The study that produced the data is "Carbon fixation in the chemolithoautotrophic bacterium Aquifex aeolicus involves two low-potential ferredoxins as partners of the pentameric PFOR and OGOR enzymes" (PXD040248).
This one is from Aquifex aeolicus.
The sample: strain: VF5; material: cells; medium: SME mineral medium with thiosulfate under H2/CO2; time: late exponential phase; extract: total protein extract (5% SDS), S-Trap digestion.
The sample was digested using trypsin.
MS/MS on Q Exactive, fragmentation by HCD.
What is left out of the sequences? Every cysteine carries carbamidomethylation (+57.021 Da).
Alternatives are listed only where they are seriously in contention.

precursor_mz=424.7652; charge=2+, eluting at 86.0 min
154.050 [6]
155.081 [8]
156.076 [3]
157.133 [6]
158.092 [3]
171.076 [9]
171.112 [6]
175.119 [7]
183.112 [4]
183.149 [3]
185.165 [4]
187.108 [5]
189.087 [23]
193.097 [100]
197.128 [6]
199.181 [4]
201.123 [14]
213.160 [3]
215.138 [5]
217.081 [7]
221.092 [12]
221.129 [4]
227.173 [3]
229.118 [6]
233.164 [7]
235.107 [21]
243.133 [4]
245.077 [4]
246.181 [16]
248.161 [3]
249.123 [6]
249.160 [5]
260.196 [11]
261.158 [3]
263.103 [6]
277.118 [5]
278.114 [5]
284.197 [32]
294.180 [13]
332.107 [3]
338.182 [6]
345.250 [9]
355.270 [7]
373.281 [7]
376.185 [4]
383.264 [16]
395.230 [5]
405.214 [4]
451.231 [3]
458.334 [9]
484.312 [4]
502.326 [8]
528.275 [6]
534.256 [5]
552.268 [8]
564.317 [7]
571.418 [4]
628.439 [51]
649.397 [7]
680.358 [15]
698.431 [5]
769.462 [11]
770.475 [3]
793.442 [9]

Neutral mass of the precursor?
847.516 Da = 2 × (m/z − 1.00728).

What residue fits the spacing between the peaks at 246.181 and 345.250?
The gap comes to 99.069. The residue that fits is valine (V), residue mass 99.068.

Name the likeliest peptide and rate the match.
1. GYGILVVK [98%]

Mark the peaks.
  193.097 a2+
  628.439 y6+
  284.197 int. GIL
  383.264 int. GILV
  246.181 y2+
  221.092 b2+
  345.250 y3+
  458.334 y4+
  278.114 b3+
  571.418 y5+

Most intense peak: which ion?
For m/z 193.097, the assignment is a2+: the first 2 residues (GY), charge 1+, minus CO.

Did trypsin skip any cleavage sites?
No.